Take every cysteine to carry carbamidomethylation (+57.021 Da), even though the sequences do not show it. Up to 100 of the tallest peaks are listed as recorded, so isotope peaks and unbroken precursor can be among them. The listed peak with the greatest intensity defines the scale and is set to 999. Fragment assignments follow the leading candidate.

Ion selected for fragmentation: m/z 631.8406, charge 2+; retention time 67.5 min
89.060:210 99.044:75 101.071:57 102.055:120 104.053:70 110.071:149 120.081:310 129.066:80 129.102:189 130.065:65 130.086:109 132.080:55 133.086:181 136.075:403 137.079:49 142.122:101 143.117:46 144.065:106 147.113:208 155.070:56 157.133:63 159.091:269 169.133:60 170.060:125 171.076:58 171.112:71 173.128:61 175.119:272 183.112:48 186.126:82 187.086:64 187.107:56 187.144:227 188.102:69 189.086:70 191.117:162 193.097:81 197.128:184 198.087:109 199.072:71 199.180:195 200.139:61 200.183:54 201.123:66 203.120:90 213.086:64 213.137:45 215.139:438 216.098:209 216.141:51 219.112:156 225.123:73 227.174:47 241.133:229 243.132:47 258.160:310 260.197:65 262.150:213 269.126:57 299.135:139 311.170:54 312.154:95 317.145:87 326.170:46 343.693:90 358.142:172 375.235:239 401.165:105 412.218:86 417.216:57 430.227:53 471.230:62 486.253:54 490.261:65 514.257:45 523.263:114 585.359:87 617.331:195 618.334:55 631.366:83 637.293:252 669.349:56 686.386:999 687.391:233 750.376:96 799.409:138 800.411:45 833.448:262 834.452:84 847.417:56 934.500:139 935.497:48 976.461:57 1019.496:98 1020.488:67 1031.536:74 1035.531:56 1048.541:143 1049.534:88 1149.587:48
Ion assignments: y1 +R at 175.119, y3 +VT at 375.235, y4 +D at 490.261, y6 +PV at 686.386, y6++ at 343.693, y7 +F at 833.448, y8 +T at 934.500, y9 +N at 1048.541, y10 +T at 1149.587, b2 +IT at 215.139, b4 +NT at 430.227, y2-H2O at 258.160, y6-NH3 at 669.349, b2-H2O at 197.128, b3-H2O at 311.170, b3-NH3 at 312.154, b4-H2O at 412.218, a2 at 187.144, internal TNT-H2O at 299.135, internal TNT at 317.145, F immonium at 120.081, b2 iso1 at 216.141, y6 iso1 at 687.391, y7 iso1 at 834.452, y8 iso1 at 935.497
Call: ITNTFPVDVTR (0.99)
Mods: none; Formula: C56H91N15O18; Precursor error: -0.0 ppm; Share of listed intensity explained: 38%; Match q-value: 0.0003; Residues the ladder does not order: P6-V7, V9-T10

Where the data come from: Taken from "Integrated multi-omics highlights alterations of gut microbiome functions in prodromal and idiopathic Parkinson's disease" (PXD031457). The sample: organism: human gut metagenome; material: feces. The peptides result from digestion with trypsin. Instrument = Q Exactive HF.